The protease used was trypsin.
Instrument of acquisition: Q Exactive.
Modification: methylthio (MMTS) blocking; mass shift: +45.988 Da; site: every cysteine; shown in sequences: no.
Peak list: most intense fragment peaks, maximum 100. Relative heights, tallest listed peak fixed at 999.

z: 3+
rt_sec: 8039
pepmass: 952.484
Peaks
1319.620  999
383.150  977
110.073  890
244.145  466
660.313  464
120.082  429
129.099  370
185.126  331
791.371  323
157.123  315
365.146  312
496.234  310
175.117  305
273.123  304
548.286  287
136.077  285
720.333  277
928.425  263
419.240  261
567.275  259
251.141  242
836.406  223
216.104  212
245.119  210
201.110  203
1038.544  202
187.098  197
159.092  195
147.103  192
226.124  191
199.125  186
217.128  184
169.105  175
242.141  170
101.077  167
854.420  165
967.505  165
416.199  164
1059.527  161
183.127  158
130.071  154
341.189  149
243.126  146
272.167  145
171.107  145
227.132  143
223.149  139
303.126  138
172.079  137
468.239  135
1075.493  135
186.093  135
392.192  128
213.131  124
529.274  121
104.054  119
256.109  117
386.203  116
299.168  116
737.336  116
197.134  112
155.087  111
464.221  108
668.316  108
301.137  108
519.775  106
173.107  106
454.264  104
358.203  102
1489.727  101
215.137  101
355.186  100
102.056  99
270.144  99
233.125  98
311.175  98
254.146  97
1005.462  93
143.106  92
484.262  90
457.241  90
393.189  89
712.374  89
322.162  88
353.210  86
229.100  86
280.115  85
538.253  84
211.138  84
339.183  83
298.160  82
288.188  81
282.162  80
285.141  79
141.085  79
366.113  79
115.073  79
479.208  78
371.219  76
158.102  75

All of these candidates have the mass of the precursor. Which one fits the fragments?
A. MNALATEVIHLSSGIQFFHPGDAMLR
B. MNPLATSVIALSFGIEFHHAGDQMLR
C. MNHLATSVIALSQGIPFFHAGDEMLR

The answer is C. Matched b and y ions by option: 2 for A, 3 for B and 21 for C.

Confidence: confident, 99%
Peak identities: 102.056 is Imm-E, 104.054 is Imm-M, 110.073 is Imm-H, 120.082 is Imm-F, 175.117 is y1, 383.150 is b3, 386.203 is internal-LSQG, 419.240 is y3, 468.239 is a4, 479.208 is b4-NH3, 484.262 is b9^2, 496.234 is b4, 519.775 is b10^2, 538.253 is y9^2, 548.286 is y4, 567.275 is b5, 660.313 is y11^2, 668.316 is b6, 712.374 is b14^2, 720.333 is y6, 737.336 is b7-H2O, 791.371 is y7, 836.406 is b8-H2O, 854.420 is b8, 928.425 is y8, 967.505 is b9, 1038.544 is b10, 1075.493 is y9, 1319.620 is y11, 1489.727 is y13